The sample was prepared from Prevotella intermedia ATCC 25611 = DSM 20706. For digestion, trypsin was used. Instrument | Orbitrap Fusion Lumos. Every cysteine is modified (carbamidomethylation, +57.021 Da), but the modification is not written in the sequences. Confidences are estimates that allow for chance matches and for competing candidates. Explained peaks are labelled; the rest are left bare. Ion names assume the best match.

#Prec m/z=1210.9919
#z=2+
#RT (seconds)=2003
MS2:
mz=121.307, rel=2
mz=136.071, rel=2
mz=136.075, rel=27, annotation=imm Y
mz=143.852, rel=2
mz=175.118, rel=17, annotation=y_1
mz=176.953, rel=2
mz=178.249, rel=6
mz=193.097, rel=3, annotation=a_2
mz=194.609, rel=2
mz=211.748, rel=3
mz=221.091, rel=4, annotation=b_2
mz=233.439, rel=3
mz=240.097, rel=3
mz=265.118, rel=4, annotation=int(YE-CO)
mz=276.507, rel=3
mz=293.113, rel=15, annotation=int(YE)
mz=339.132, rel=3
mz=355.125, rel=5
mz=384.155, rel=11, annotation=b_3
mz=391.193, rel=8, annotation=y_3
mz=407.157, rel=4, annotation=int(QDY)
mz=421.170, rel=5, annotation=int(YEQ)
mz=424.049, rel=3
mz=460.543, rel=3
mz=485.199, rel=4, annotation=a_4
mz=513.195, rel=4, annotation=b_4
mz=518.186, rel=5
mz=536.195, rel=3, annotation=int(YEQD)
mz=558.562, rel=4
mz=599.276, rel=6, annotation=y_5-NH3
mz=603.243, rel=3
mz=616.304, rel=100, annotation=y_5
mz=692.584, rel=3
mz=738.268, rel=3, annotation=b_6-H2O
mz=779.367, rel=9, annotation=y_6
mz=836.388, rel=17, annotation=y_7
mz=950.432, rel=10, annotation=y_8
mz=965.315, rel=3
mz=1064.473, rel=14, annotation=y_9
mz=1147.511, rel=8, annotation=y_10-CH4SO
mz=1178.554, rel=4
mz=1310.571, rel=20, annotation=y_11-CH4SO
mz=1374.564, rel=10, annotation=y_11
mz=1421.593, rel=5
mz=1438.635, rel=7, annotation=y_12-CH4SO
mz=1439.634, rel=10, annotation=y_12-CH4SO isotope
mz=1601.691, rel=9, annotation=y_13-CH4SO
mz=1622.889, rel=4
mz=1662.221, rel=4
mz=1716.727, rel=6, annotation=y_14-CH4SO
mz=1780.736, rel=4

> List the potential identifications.
GYYEQDYQYM[+15.9949]NNGYPQTDR
Certainty: near certain

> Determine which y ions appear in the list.
y1, y3, y5, y6, y7, y8, y9 and y11.